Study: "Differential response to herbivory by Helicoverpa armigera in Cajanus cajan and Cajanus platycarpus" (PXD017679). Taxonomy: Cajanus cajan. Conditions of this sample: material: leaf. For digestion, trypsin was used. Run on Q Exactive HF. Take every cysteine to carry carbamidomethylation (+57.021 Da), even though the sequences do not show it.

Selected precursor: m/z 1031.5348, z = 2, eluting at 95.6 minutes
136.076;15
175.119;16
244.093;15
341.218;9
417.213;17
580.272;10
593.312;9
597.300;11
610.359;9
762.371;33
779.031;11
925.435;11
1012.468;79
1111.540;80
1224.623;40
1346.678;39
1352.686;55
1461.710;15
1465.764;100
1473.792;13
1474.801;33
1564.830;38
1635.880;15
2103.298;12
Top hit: GGNPTAVLQIVSYGSELSNR (very strong)
Molecular formula: C88H144N26O31
Theoretical neutral mass: 2061.0491 Da
Share of listed intensity explained: 76%
Bonds covered: 10 of 19
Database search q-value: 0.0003
Organism: Cajanus cajan
Peak annotations:
immonium Y 136.076
y1+ 175.119
internal-VLQ 341.218
b7-NH3+ 580.272
b7+ 597.300
internal-PTAVLQ 610.359
y7+ 762.371
y8+ 925.435
y9+ 1012.468
y10+ 1111.540
y11+ 1224.623
y12+ 1352.686
y13+ 1465.764
y14+ 1564.830
y15+ 1635.880